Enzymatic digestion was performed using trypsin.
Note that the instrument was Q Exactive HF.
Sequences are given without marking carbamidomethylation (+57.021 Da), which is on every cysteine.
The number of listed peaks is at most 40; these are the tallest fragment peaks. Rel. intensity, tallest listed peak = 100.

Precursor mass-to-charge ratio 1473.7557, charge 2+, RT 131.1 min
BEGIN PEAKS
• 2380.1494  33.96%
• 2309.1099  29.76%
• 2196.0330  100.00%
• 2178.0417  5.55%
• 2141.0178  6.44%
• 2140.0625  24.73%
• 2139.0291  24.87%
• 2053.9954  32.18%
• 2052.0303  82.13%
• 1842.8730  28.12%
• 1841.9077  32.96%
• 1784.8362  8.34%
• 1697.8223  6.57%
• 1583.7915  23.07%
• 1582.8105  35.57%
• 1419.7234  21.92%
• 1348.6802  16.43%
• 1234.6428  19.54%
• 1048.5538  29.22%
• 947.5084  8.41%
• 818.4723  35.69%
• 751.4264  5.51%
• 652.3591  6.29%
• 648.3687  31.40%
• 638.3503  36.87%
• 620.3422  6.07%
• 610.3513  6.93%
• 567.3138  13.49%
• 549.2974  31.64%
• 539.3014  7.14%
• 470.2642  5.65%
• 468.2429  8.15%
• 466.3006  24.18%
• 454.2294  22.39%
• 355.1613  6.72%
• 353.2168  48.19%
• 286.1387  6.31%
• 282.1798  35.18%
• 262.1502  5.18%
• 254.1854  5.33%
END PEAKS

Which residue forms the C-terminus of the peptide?
That is arginine (R).

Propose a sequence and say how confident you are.
VGEPAIAIGSPLGSDYANSVTEGIVSSLSR (almost certain)

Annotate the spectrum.
y2 262.1502 | int PAI 282.1798 | b3 286.1387 | int PAIA 353.2168 | int GEPA 355.1613 | b5 454.2294 | int PAIAI 466.3006 | y5 549.2974 | b6 567.3138 | a7 610.3513 | b7-18 620.3422 | b7 638.3503 | y6 648.3687 | b8 751.4264 | y8 818.4723 | y9 947.5084 | y10 1048.5538 | y12 1234.6428 | y13 1348.6802 | y14 1419.7234 | y15 1582.8105 | y16 1697.8223 | y17 1784.8362 | y18 1841.9077 | y20 2052.0303 | y21 2139.0291 | y22-18 2178.0417

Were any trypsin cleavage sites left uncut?
Zero missed sites.

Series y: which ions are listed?
y2, y5, y6, y8, y9, y10, y12, y13, y14, y15, y16, y17, y18, y20 and y21.